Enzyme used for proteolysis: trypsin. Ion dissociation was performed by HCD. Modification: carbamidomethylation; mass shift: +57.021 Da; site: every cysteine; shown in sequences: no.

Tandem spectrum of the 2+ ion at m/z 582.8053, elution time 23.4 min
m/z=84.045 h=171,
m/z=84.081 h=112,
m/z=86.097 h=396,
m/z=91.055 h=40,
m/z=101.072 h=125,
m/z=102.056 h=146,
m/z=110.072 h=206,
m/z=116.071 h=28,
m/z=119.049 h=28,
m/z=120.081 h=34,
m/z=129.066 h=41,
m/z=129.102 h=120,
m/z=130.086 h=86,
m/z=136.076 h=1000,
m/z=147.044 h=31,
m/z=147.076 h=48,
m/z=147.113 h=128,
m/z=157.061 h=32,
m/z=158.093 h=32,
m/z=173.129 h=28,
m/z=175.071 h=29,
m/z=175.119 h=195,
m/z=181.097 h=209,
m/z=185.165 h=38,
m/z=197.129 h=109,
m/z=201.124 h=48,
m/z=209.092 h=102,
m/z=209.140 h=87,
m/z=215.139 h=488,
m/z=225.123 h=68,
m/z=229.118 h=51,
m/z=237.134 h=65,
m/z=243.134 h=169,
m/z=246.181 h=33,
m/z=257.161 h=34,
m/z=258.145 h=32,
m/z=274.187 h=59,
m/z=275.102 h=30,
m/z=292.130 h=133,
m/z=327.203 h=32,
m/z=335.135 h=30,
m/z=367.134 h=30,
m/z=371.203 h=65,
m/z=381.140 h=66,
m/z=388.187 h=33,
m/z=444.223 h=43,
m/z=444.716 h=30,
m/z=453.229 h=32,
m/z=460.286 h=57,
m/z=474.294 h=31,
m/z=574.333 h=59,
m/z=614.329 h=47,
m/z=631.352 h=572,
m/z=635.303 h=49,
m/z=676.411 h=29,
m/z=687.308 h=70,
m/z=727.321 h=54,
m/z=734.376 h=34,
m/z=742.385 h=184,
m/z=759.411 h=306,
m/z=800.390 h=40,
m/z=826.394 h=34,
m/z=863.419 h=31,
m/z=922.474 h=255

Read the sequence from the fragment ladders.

The neutral mass is 1163.596 Da for the 2+ precursor at m/z 582.8053.

In the y series, reading runs from the C-terminus and begins at water plus a proton (19.018):
y1 175.119: +156.101 = R
y2 274.187: +99.068 = V
y ion 460.286: +186.099 = possibly W, or S + V (order not shown)
y ion 574.333: +114.047 = N
y ion 631.352: +57.019 = G
y ion 759.411: +128.059 = Q
y ion 922.474: +163.063 = Y
From the last y ion to the intact peptide (MH+): 242.13 = possibly E + L/I, or K + N (order not shown)

Combined: <gap 242.13>YQGN<gap 186.099>VR. These steps give only the mass of each gap.

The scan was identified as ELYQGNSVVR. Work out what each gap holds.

EL accounts for the 242.13 gap (calc. 242.127).
SV accounts for the 186.099 gap (calc. 186.100).
The peptide's calculated mass is 1163.593 Da.

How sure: almost certain
What each peak is: y(1) +R = 175.119 | y(2) +V = 274.187 | y(4) +SV = 460.286 | y(5) +N = 574.333 | y(6) +G = 631.352 | y(7) +Q = 759.411 | y(8) +Y = 922.474 | b(2) +EL = 243.134 | y(1)-NH3 = 158.093 | y(2)-NH3 = 257.161 | y(6)-NH3 = 614.329 | y(7)-NH3 = 742.385 | y(7)-H2O²⁺ = 371.203 | y(8)-NH3²⁺ = 453.229 | b(2)-H2O = 225.123 | b(3)-H2O = 388.187 | b(6)-H2O = 687.308 | a(1) = 102.056 | a(2) = 215.139 | int. YQ = 292.130 | imm(E-H2O) = 84.045 | imm(L/I) = 86.097 | imm(Q) = 101.072 | imm(Y) = 136.076